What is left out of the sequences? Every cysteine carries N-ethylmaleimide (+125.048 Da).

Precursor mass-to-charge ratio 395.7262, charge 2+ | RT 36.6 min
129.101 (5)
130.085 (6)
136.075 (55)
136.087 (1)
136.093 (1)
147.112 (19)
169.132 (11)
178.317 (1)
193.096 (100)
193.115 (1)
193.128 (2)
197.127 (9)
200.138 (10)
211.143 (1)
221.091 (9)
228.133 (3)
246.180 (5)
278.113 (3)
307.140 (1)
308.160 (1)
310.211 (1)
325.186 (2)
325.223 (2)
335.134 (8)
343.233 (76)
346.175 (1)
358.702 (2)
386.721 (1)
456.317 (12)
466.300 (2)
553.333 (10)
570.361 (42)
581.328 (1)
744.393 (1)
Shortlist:
#1 GYNIPVK | confident
Mods: none
Calculated monoisotopic mass: 789.4385 Da
Mass error: -0.8 ppm
Matched intensity: 97%
Backbone bonds with an ion: 5 of 6
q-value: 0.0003
From protein: glutamate--tRNA ligase (FGENESH: predicted gene_13.274, A0A0K3CNL8)
Location: 798-804
Neutral mass: 789.438 Da
Order not shown by the fragments: G1-Y2
Fragment annotation:
129.101 y1-18
130.085 y1-17
136.075 imm Y
147.112 y1
169.132 int(PV-28)
193.096 a2
197.127 int(PV)
200.138 int(NI-28)
211.143 int(IP)
221.091 b2
228.133 int(NI)
246.180 y2
278.113 int(YN)
307.140 a3
310.211 int(IPV)
325.186 int(NIP)
325.223 y3-18
335.134 b3
343.233 y3
358.702 y6-17^2
386.721 prec-18^2
456.317 y4
553.333 y5-17
570.361 y5

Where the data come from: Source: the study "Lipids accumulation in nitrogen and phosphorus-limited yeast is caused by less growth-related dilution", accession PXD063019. The study covers Yarrowia lipolytica and Rhodotorula toruloides. Sample conditions: strain: IFO0880; material: cells; method: label-free data-dependent acquisition, Orbitrap Fusion Lumos. The proteins underwent trypsin digestion. Acquired with HCD fragmentation.